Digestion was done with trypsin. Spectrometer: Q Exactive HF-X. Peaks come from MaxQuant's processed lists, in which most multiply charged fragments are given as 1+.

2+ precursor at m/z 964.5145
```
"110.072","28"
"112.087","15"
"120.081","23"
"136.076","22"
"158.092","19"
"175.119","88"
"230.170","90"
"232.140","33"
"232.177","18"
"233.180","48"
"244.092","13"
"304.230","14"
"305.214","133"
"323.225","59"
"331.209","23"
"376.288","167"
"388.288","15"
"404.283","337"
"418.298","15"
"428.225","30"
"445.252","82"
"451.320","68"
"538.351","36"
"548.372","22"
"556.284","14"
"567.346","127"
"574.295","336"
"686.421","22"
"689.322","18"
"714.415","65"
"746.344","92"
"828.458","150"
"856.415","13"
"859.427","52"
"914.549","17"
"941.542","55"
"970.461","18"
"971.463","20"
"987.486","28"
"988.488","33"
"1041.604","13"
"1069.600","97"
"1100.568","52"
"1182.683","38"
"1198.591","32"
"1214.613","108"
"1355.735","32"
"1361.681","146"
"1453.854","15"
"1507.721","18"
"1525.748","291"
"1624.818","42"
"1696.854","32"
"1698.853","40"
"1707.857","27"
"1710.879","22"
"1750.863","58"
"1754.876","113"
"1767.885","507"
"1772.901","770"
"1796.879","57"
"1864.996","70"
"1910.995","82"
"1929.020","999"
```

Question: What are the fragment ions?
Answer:
m/z 175.119: y1 +R
m/z 232.140: y2 +G
m/z 331.209: y3 +V
m/z 445.252: y4 +N
m/z 574.295: y5 +E
m/z 689.322: y6 +D
m/z 746.344: y7 +G
m/z 859.427: y8 +I
m/z 987.486: y9 +Q
m/z 1100.568: y10 +I
m/z 1214.613: y11 +N
m/z 1361.681: y12 +F
m/z 404.283: b1 +[TMTpro]-V
m/z 567.346: b2 +Y
m/z 714.415: b3 +F
m/z 828.458: b4 +N
m/z 941.542: b5 +I
m/z 1069.600: b6 +Q
m/z 1182.683: b7 +I
m/z 158.092: y1-NH3
m/z 428.225: y4-NH3
m/z 556.284: y5-H2O
m/z 970.461: y9-NH3
m/z 1507.721: y13-NH3
m/z 376.288: a1
m/z 686.421: a3
m/z 1041.604: a6
m/z 112.087: imm. R-NH3
m/z 120.081: imm. F
m/z 136.076: imm. Y
m/z 305.214: tag ion
m/z 971.463: y9-NH3 isotope
m/z 988.488: y9 isotope

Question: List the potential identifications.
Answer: [TMTpro]-VYFNIQIGDENVGR 99%

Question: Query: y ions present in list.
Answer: y1, y2, y3, y4, y5, y6, y7, y8, y9, y10, y11 and y12.

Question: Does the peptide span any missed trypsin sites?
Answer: Count: 0.

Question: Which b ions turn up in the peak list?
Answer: b1, b2, b3, b4, b5, b6 and b7.